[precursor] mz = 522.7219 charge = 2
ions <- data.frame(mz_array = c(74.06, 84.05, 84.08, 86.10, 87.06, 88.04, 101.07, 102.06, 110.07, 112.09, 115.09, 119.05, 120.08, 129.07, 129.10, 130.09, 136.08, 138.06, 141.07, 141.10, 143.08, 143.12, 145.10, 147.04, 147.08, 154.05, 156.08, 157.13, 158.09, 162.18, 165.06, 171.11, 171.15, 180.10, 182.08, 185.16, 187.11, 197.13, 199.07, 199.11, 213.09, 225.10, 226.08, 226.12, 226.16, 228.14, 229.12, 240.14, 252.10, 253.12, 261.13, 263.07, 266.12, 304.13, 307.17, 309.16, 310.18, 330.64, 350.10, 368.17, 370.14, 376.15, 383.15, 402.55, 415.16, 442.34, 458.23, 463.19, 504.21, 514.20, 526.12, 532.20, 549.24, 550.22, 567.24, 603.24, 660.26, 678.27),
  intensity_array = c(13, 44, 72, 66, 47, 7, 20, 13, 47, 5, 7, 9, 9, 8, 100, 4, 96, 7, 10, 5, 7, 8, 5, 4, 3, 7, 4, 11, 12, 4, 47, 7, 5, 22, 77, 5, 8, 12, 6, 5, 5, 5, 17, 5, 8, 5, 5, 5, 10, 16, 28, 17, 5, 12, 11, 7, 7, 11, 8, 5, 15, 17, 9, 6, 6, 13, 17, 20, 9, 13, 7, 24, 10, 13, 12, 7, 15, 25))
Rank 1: IM[Oxidation]DSSQNAY (confidence 99%)
Elemental formula: C42H65N11O18S | Monoisotopic mass: 1043.4230 Da | From protein: DNA replication complex GINS protein PSF3 (GINS3, Q9BRX5) | Residues: 149-157 | Organism: Homo sapiens | Measured neutral mass: 1043.429 Da | Residues the ladder does not order: I1-M2
Identified fragments: 182.08 is y1; 253.12 is y2; 261.13 is b2; 376.15 is b3; 463.19 is b4; 550.22 is b5; 678.27 is b6; 197.13 is b2-CH4SO; 532.20 is b5-H2O; 660.26 is b6-H2O; 350.10 is int M[Oxidation]DS; 84.05 is immonium Q-NH3; 86.10 is immonium L/I; 87.06 is immonium N; 88.04 is immonium D; 101.07 is immonium Q; 136.08 is immonium Y

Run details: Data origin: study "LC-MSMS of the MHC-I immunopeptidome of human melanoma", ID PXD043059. The material is from Homo sapiens. Experimental condition: extract: MHC class I immunoprecipitated peptides. Proteolytic digestion was not part of the sample preparation. Spectra from orbitrap.